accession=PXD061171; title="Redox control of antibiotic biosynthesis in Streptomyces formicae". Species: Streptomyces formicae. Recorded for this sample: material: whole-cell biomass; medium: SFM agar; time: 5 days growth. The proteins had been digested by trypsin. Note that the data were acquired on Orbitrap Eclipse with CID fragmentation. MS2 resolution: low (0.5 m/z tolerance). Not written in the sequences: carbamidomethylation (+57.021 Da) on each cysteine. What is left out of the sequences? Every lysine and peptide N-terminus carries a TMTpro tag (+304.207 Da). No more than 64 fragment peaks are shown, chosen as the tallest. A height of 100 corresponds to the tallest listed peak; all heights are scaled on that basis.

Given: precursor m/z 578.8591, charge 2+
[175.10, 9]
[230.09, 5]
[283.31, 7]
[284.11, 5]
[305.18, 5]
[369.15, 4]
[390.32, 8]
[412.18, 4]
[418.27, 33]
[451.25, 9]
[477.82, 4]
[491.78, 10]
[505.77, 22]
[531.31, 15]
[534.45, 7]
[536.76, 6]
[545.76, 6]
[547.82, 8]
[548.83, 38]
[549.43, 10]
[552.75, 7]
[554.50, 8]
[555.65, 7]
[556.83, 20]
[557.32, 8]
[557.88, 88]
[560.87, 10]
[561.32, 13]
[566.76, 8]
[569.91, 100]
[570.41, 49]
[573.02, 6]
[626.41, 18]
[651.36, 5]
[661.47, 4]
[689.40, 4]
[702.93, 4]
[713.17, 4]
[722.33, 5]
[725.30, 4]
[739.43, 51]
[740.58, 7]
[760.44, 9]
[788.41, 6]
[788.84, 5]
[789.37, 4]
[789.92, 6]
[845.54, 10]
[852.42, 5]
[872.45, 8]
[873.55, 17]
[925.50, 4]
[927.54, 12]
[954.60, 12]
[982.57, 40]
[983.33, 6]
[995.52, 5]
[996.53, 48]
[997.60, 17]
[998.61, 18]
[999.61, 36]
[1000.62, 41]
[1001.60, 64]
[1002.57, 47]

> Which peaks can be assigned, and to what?
569.91 [precursor-H2O++]; 739.43 [y7+]; 982.57 [b7+]; 418.27 [b1+]; 626.41 [y6+]; 531.31 [b2+]; 954.60 [a7+]; 491.78 [b7++]; 845.54 [b6+]; 451.25 [y4-NH3+]; 175.10 [y1+]; 390.32 [a1+]; 740.58 [y7+ 13C]; 788.41 [b5+]; 722.33 [y7-NH3+]; 689.40 [b4+]; 369.15 [y3+]; 661.47 [a4+]

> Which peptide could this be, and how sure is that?
ILGTVGHR
Confidence: 0.99
Alternatives: none in contention

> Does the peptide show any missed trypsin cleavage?
Count: 0.

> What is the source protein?
Xylose isomerase-like TIM barrel domain-containing protein (KY5_2900, A0A291Q8N4), residues 154 to 161.